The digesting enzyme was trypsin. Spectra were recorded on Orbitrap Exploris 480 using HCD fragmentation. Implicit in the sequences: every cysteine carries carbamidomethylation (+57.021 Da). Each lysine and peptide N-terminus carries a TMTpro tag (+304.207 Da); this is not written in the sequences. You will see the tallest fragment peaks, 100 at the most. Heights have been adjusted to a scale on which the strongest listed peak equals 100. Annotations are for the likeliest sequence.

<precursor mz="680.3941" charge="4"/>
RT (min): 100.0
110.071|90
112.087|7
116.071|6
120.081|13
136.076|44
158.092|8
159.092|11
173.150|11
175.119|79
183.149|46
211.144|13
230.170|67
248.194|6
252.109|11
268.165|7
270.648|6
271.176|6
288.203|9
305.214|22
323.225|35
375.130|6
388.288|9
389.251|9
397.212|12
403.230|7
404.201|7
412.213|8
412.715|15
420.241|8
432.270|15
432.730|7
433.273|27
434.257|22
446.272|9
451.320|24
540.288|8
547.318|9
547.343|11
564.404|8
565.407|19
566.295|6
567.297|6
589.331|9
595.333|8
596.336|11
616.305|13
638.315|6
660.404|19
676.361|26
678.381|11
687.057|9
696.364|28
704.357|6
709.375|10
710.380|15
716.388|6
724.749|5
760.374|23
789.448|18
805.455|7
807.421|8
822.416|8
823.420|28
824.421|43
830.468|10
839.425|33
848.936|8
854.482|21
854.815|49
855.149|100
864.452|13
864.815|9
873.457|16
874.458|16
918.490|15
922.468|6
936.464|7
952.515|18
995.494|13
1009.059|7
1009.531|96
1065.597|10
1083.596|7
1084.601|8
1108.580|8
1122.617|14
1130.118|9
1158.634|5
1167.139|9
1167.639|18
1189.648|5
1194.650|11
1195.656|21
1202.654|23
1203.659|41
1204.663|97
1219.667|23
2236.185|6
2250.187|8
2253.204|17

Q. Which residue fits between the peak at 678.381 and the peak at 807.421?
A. gap=129.040; residue=glutamate (E); residue mass=129.043

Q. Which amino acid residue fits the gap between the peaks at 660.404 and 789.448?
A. The two peaks differ by 129.044; this matches glutamate (E), residue mass 129.043.

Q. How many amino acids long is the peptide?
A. Its length is 15 residues.

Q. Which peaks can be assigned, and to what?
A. y1 +R = 175.119; y2 +L = 288.203; y3 +T = 389.251; y4 +G = 446.272; y5 +T = 547.318; y6 +I = 660.404; y7 +E = 789.448; y8 +E = 918.490; b1 +E = 434.257; b2 +L = 547.343; b3 +M = 678.381; b4 +E = 807.421; b5 +E = 936.464; b9 3+ = 687.057; b10 3+ +I = 724.749; y1-NH3 = 158.092; y2-NH3 = 271.176; imm R-NH3 = 112.087; cleaved tag = 305.214

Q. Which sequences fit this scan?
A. ELMEEKKEEITGTLR
Posterior probability: 0.99
Also possible: none in contention

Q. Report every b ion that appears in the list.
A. b1, b2, b3, b4, b5, b9 and b10.

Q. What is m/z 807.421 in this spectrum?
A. Ion b4 is the peak at m/z 807.421: the first 4 residues (ELME), charge 1+.

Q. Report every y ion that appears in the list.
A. y1, y2, y3, y4, y5, y6, y7 and y8.